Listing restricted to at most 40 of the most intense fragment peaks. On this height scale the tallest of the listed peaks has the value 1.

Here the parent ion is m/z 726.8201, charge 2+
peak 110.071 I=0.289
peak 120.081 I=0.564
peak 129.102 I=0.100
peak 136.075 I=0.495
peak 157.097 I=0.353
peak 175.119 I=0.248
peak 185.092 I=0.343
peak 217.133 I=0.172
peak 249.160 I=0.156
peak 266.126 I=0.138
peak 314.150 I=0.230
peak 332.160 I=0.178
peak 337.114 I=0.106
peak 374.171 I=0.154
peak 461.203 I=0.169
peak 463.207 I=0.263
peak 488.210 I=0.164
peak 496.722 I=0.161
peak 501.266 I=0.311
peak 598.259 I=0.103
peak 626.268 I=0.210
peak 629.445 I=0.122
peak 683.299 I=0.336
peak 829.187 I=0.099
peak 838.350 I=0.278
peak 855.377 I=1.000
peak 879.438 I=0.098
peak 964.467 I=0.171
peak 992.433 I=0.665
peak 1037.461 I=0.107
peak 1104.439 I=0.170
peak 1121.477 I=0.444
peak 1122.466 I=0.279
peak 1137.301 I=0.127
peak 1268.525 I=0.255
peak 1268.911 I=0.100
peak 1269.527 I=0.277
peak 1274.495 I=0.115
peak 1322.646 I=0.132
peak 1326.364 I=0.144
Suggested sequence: SPFEHQTYC[Carbamidomethyl]QR 0.99
PTMs: carbamidomethylation on C9
Chemical formula: C62H89N19O20S
Theoretical neutral mass: 1451.6252 Da
Matched intensity: 76%
Peak identities: 110.07 (H immonium), 120.08 (F immonium), 136.08 (Y immonium), 157.10 (a2), 175.12 (y1), 185.09 (b2), 266.13 (internal HQ), 314.15 (b3-H2O), 332.16 (b3), 374.17 (internal PFE), 461.20 (b4), 463.21 (y3), 488.21 (y7-NH3 2+), 496.72 (y7 2+), 598.26 (b5), 626.27 (y4), 683.30 (y10 2+), 838.35 (y6-NH3), 855.38 (y6), 992.43 (y7), 1104.44 (y8-NH3), 1121.48 (y8), 1268.53 (y9), 1269.53 (y9 iso1)

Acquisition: Sample: Homo sapiens. Sample details: clinical group: histologically normal; time: adult; material: B cells; extract: basic reversed-phase peptide fractionation; method: basic reversed-phase fractionation, LTQ Orbitrap Elite; fraction: 11. The method of fragmentation was HCD.